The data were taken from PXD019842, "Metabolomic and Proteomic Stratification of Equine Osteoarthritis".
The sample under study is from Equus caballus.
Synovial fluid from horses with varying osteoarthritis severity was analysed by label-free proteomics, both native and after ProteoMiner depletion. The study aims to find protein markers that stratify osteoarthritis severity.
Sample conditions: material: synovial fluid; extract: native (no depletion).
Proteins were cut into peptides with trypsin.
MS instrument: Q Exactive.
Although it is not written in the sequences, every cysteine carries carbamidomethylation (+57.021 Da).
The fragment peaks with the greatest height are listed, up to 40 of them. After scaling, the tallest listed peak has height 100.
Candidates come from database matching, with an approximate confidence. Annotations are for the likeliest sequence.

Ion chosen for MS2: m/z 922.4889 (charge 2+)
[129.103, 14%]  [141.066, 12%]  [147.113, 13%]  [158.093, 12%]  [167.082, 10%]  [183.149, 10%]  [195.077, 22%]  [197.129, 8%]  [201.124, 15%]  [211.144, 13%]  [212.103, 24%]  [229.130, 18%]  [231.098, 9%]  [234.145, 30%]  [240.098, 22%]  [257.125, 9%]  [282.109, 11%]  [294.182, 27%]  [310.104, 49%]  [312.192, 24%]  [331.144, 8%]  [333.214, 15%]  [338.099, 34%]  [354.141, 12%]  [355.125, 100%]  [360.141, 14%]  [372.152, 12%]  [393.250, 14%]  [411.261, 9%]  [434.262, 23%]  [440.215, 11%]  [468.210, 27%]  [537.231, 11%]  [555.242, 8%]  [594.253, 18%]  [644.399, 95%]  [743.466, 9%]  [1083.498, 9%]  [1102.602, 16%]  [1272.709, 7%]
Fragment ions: -
Rank 1: none found
Precursor neutral mass: 1842.963 Da